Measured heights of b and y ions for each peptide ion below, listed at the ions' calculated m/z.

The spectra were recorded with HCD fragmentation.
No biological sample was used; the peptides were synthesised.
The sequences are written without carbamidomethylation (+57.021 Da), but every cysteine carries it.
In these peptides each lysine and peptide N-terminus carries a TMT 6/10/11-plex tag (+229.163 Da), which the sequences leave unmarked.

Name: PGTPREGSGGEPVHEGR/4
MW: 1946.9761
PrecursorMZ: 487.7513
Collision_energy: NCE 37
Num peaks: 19
175.119 50 y1
232.140 160 y2
249.625 410 y4++
299.159 20 y5++
347.685 130 y6++
361.183 230 y3
369.727 20 b5++
384.244 20 b2
434.248 30 b6++
485.292 60 b3
498.242 579 y4
534.785 90 b9++
563.296 420 b10++
597.310 130 y5
627.817 999 b11++
676.344 110 b12++
694.363 130 y6
725.878 120 b13++
811.388 30 y16++

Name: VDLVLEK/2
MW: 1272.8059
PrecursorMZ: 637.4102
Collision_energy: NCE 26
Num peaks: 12
329.239 428 b1
376.276 428 y1
444.266 999 b2
505.318 285 y2
557.350 428 b3
618.402 714 y3
656.418 571 b4
717.471 285 y4
769.502 285 b5
830.555 714 y5
898.545 428 b6
945.582 571 y6

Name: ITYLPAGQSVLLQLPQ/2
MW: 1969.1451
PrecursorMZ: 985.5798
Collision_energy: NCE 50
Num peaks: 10
147.076 460 y1
244.129 719 y2
343.254 500 b1
444.302 789 b2
607.365 999 b3
720.449 909 b4
817.502 20 b5
888.539 100 b6
945.561 50 b7
1073.619 10 b8

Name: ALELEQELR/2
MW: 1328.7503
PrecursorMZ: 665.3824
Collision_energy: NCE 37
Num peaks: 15
175.119 749 y1
288.203 999 y2
301.207 509 b1
414.291 280 b2
417.246 50 y3
543.334 859 b3
545.304 400 y4
656.418 609 b4
674.347 90 y5
785.461 769 b5
787.431 320 y6
913.519 430 b6
916.473 220 y7
1029.557 360 y8
1042.562 539 b7

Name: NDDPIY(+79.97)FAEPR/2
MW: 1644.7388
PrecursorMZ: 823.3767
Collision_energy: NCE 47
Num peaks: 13
175.119 500 y1
272.172 999 y2
344.213 150 b1
401.214 20 y3
459.240 310 b2
472.251 30 y4
574.267 639 b3
619.320 40 y5
671.320 120 b4
784.404 140 b5
1027.433 20 b6
1072.486 90 y8
1187.513 10 y9

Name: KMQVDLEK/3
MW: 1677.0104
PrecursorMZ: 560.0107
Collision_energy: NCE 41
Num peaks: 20
294.218 200 b1++
359.738 180 b2++
376.276 460 y1
423.767 519 b3++
473.301 90 b4++
505.318 280 y2
530.815 999 b5++
587.357 60 b6++
618.402 460 y3
651.878 110 b7++
718.469 50 b2
733.429 280 y4
832.498 170 y5
846.527 100 b3
945.596 30 b4
960.556 80 y6
1060.623 180 b5
1091.597 110 y7
1173.707 20 b6
1302.749 30 b7

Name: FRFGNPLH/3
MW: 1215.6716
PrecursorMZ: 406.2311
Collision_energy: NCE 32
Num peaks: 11
156.077 779 y1
267.173 30 b2++
269.161 20 y2
366.214 30 y3
369.218 70 b4++
377.239 10 b1
426.240 999 b5++
474.766 589 b6++
531.308 130 b7++
737.430 20 b4
851.473 90 b5

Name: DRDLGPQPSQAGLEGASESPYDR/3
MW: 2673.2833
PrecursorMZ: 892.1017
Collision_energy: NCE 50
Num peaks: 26
175.119 999 y1
251.153 123 b2++
290.146 96 y2
308.666 479 b3++
345.197 370 b1
393.719 178 b5++
442.245 219 b6++
453.209 41 y3
501.298 178 b2
506.275 233 b7++
550.262 192 y4
554.801 27 b8++
598.317 123 b9++
612.281 27 y11++
616.325 287 b3
637.294 219 y5
662.346 55 b10++
729.409 68 b4
766.337 27 y6
786.431 178 b5
853.369 41 y7
883.484 123 b6
981.427 68 y9
1011.542 137 b7
1110.470 27 y10
1195.627 14 b9

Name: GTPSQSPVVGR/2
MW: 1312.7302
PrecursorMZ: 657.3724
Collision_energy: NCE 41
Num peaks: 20
175.119 629 y1
232.140 230 y2
287.192 500 b1
331.209 160 y3
388.239 779 b2
430.277 30 y4
463.756 10 y9++
485.292 20 b3
527.330 410 y5
572.324 280 b4
614.362 230 y6
700.383 440 b5
742.421 110 y7
787.415 849 b6
829.453 200 y8
884.468 50 b7
926.505 999 y9
983.536 320 b8
1027.553 100 y10
1082.604 60 b9

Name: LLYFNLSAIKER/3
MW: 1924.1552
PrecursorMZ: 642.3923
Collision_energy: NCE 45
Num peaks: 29
175.119 509 y1
304.162 70 y2
331.213 20 y3++
343.254 859 b1
387.755 20 y4++
423.274 30 y5++
456.338 999 b2
466.790 30 y6++
523.332 30 y7++
580.353 40 y8++
619.402 929 b3
653.888 50 y9++
661.419 80 y3
735.419 50 y10++
766.470 340 b4
774.503 70 y4
791.961 20 y11++
845.541 130 y5
880.513 350 b5
932.573 270 y6
993.597 50 b6
1045.657 120 y7
1080.629 60 b7
1151.666 60 b8
1159.700 160 y8
1264.750 20 b9
1306.768 160 y9
1469.831 80 y10
1582.915 20 y11